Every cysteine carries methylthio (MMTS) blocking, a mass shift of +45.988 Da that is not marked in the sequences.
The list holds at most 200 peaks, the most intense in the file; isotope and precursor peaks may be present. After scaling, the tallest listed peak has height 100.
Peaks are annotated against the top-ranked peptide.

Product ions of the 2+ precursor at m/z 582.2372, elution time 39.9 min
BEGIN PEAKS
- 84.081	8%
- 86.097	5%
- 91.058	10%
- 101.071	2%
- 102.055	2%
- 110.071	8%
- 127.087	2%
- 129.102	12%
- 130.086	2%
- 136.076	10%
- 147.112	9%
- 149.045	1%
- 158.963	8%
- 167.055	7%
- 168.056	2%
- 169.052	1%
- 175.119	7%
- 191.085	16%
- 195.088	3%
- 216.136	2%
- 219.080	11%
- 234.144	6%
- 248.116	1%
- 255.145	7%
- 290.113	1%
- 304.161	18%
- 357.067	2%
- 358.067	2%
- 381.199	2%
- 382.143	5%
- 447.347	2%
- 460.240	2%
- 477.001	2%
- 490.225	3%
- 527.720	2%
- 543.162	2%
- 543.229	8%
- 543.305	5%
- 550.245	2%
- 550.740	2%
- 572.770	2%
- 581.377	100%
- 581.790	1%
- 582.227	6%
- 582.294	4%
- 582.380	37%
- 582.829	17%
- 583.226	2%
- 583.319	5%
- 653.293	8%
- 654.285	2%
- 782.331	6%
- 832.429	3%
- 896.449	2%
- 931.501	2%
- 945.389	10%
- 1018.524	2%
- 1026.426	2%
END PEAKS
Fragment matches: 175.119 (y1 +R), 304.161 (y2 +E), 490.225 (y4 +AD), 653.293 (y5 +Y), 782.331 (y6 +E), 945.389 (y7 +Y), 219.080 (b2 +M(ox)A), 382.143 (b3 +Y), 191.085 (a2), 102.055 (immonium E), 136.076 (immonium Y)
Proposed peptide: M(ox)AYEYADER [99%]
Modifications: oxidation on M1
Matched intensity: 23%
Bond coverage: 6 of 8
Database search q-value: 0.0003
Protein's organism: Homo sapiens
Order not shown by the fragments: M1-A2, A6-D7

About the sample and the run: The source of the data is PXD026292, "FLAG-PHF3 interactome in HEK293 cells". Sample source (organism): Homo sapiens. Conditions of this sample: strain: HEK293T; material: cells (anti-FLAG immunoprecipitate); time: 48 h after transfection; extract: glycine eluate, trypsin digest. Enzyme: trypsin. Fragment spectra were generated by HCD and measured on Q Exactive.